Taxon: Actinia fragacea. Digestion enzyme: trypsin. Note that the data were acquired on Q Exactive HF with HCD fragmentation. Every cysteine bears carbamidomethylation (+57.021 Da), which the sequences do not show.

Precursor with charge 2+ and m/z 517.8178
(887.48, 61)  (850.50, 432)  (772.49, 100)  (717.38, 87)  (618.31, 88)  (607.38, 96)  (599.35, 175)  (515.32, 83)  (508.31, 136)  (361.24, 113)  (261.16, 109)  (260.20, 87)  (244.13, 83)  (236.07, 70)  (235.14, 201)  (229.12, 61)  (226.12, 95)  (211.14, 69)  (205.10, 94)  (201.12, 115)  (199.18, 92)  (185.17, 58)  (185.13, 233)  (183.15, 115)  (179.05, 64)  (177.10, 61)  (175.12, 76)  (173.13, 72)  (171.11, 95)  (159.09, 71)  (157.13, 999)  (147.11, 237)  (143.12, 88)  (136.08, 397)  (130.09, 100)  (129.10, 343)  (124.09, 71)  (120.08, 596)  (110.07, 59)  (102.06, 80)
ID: AIGSVVFTIK
Match confidence: 99%
Alternatives: none
PTMs: none | Molecular formula: C49H83N11O13 | Calculated monoisotopic mass: 1033.6172 Da | Precursor mass error: +3.7 ppm | Matched intensity: 60% | Bond coverage: 6 of 9 | Order not fixed by the main ion series: A1-I2, G3-V5
Interpreted peaks:
147.11 → y1
260.20 → y2
361.24 → y3
508.31 → y4
607.38 → y5
850.50 → y8
185.13 → b2
129.10 → y1-18
130.09 → y1-17
157.13 → a2
143.12 → IG-28 internal
171.11 → IG internal
226.12 → GSV-18 internal
244.13 → GSV internal
120.08 → immonium F